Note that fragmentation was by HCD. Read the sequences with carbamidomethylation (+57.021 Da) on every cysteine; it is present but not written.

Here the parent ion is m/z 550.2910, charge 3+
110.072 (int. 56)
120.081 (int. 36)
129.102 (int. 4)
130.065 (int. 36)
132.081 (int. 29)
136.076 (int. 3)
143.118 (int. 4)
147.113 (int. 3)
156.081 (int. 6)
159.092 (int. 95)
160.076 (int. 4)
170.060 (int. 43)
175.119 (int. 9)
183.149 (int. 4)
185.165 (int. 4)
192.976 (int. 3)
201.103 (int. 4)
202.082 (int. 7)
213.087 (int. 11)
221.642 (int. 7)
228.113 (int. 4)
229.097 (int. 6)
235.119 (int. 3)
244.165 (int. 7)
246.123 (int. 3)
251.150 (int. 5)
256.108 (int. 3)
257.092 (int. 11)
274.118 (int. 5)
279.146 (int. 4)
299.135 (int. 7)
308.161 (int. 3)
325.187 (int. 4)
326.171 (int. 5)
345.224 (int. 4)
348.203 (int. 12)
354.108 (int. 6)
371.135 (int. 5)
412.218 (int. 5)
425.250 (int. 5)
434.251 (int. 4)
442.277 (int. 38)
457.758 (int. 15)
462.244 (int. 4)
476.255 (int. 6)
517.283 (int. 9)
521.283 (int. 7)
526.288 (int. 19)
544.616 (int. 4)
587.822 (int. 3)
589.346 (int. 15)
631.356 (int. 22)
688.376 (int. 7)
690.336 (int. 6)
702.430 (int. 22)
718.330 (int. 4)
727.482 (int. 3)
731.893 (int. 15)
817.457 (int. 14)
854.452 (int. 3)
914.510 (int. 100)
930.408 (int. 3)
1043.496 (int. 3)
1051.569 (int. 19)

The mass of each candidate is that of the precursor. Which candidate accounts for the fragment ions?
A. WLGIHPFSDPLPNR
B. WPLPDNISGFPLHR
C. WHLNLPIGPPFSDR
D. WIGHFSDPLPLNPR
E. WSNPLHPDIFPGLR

Option E: WSNPLHPDIFPGLR. Ion types: b and y; matched: 2 for A, 2 for B, 2 for C, 2 for D and 15 for E.

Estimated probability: 99%
Annotation: H immonium 110.072; F immonium 120.081; W immonium 159.092; y1 175.119; internal-SN 202.082; internal-PD 213.087; y4++ 221.642; internal-HP 235.119; a2 246.123; internal-LH 251.150; b2-H2O 256.108; b2 274.118; internal-SNP 299.135; internal-NPL 325.187; internal-PDI 326.171; y3 345.224; internal-PLH 348.203; b3-NH3 371.135; internal-SNPL 412.218; y4-NH3 425.250; y4 442.277; y8++ 457.758; internal-NPLH 462.244; y9-H2O++ 517.283; y9++ 526.288; p-NH3+++ 544.616; y5 589.346; y11++ 631.356; y12++ 688.376; y6 702.430; b6-NH3 718.330; y13++ 731.893; y7 817.457; y8 914.510; b8-NH3 930.408; b9-NH3 1043.496; y9 1051.569